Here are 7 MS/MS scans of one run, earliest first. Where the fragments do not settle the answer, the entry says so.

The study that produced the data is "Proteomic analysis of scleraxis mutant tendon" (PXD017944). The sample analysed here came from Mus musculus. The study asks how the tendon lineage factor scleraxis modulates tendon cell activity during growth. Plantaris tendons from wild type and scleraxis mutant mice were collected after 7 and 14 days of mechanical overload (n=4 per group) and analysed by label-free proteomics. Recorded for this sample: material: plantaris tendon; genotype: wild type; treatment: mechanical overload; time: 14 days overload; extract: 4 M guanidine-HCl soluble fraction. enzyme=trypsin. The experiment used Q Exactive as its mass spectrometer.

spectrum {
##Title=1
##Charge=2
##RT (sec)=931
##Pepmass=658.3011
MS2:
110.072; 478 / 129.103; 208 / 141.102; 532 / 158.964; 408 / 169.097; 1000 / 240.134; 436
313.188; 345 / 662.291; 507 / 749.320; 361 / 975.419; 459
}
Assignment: APATPESPGC[+57.0215]SNK, probability 90%
PTMs: carbamidomethylation on C10; Monoisotopic mass: 1314.5874 Da; Explained intensity: 74%; Neutral mass: 1314.588 Da; Order taken from the database: A1-P2, P5-E6, P8-K13
Annotation:
129.10: y1-H2O+
141.10: a2+
169.10: b2+
240.13: b3+
662.29: y6+
749.32: y7+
975.42: y9+

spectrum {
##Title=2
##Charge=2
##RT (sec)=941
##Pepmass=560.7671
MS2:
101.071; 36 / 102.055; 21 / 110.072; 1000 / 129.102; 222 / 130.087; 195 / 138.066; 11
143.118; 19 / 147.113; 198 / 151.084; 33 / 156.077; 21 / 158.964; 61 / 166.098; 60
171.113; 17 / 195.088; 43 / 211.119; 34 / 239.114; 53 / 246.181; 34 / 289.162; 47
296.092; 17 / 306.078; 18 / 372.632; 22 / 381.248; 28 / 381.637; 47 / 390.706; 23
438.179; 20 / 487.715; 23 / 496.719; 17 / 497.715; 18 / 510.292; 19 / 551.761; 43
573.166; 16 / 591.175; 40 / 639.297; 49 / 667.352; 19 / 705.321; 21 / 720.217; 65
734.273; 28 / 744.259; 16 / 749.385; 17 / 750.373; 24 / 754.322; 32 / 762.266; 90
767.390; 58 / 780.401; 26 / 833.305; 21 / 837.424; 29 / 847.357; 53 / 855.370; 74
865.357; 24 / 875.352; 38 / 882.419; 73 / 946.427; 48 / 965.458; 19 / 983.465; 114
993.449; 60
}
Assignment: HTDQEELVK plus a sodium ion in place of a proton (+21.982 Da), site not determined, probability 90%
Neutral mass: 1119.520 Da
Annotation:
101.07: imm Q
102.06: imm E
110.07: imm H
129.10: y1-H2O+
130.09: y1-NH3+
147.11: y1+
211.12: a2+
239.11: b2+
246.18: y2+
372.63: b6-H2O++
381.64: b6++
438.18: b7++
487.72: b8++
510.29: y4+
551.76: precursor-H2O++
734.27: a6+
744.26: b6-H2O+
749.39: y6-H2O+
762.27: b6+
767.39: y6+
847.36: a7+
875.35: b7+
882.42: y7+
965.46: y8-H2O+
983.47: y8+

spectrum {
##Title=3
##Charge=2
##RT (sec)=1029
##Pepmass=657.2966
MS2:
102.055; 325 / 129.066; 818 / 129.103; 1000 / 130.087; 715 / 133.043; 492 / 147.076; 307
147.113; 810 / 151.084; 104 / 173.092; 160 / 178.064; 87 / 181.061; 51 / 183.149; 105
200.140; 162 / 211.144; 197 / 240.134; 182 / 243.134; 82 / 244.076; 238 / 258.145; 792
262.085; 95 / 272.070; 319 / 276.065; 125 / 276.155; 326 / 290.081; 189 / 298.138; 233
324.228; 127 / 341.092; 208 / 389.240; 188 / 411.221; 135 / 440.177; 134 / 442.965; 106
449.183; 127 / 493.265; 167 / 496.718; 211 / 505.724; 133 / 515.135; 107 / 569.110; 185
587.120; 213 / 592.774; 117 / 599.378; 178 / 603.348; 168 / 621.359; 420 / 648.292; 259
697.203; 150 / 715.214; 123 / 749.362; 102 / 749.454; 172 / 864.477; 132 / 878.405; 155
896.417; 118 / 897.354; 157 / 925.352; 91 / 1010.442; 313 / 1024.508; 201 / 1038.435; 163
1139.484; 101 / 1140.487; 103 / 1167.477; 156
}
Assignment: EC[+57.0215]C[+57.0215]DKPLLEK and a sodium ion in place of a proton (+21.982 Da), position not fixed by the fragments, probability 90%
Neutral mass: 1312.579 Da
Annotation:
102.06: a1+
129.10: y1-H2O+
130.09: y1-NH3+
133.04: imm C(cam)
147.11: y1+
183.15: int. PL-CO
211.14: int. PL
243.13: int. LE
258.15: y2-H2O+
262.09: a2+
272.07: b2-H2O+
276.16: y2+
290.08: b2+
324.23: int. PLL
389.24: y3+
569.11: b4-H2O+
587.12: b4+
592.77: y9++
599.38: y5+
648.29: precursor-H2O++
697.20: b5-H2O+
715.21: b5+
864.48: y7+
897.35: a7+
925.35: b7+
1010.44: a8+
1024.51: y8+
1038.44: b8+
1139.48: a9+
1140.49: a9+ isotope
1167.48: b9+

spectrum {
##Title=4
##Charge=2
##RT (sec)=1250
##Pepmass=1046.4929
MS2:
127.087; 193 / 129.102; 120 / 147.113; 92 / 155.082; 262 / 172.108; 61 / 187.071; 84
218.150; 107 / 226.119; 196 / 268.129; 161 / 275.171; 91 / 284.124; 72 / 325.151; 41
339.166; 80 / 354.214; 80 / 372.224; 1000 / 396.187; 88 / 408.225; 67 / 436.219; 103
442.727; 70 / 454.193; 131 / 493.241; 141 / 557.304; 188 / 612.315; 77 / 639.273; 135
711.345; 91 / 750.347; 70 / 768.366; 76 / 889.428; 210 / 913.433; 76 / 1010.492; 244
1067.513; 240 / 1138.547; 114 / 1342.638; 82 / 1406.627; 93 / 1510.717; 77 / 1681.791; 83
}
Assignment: GEAGPP[+15.9949]GPAGFAGPP[+15.9949]GADGQPGAK, probability 70%
Neutral mass: 2090.971 Da
Annotation:
127.09: int. GP-CO
129.10: y1-H2O+
147.11: y1+
155.08: int. GP
187.07: b2+
218.15: y2+
226.12: int. QP
268.13: int. GPP[+15.9949]
275.17: y3+
325.15: int. GPP[+15.9949]G
339.17: int. AGPP[+15.9949]
354.21: y4-H2O+
372.22: y4+
396.19: int. P[+15.9949]GPAG
436.22: int. PP[+15.9949]GPA
454.19: int. PP[+15.9949]GAD
493.24: int. PP[+15.9949]GPAG
557.30: y6+
750.35: b9+
889.43: y20++
913.43: y10+
1010.49: y11+
1067.51: y12+
1138.55: y13+
1342.64: y15+
1510.72: y17+

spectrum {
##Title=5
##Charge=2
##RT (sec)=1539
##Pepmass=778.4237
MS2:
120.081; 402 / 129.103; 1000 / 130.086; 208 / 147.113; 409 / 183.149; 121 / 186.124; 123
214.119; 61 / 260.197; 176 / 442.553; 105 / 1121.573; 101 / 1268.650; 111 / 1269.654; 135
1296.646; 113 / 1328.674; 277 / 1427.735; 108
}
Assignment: KVESLQEEIAFLK and a sodium ion in place of a proton (+21.982 Da), position not fixed by the fragments, probability 40%
Neutral mass: 1554.833 Da
Annotation:
120.08: imm F
129.10: y1-H2O+
130.09: y1-NH3+
147.11: y1+
260.20: y2+
1268.65: a11+
1269.65: a11+ isotope
1296.65: b11+
1328.67: y11+
1427.74: y12+

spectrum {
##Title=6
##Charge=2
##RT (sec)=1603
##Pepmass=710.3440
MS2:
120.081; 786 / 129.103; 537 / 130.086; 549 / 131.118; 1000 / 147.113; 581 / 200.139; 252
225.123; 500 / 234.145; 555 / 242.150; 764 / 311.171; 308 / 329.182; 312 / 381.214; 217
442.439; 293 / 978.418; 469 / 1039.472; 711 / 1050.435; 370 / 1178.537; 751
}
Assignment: LQSLFESPDFSK plus a sodium ion in place of a proton (+21.982 Da), site not determined, probability 90%
Neutral mass: 1418.673 Da
Annotation:
120.08: imm F
129.10: y1-H2O+
130.09: y1-NH3+
147.11: y1+
225.12: b2-NH3+
234.15: y2+
242.15: b2+
311.17: b3-H2O+
329.18: b3+
381.21: y3+
978.42: y8+
1039.47: b9+
1178.54: y10+

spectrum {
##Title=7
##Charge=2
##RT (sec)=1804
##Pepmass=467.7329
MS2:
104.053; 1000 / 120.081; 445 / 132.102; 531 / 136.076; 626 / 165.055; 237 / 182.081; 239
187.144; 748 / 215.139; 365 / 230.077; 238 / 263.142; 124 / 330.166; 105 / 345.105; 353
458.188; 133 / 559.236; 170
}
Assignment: TLDNDIML, probability 99%
PTMs: none; Monoisotopic mass: 933.4477 Da; Explained intensity: 71%; Neutral mass: 933.451 Da; Order taken from the database: T1-L2, N4-D5
Annotation:
104.05: imm M
132.10: y1+
187.14: a2+
215.14: b2+
230.08: int. DN
263.14: y2+
330.17: b3+
345.11: int. DND
458.19: int. LDND
559.24: b5+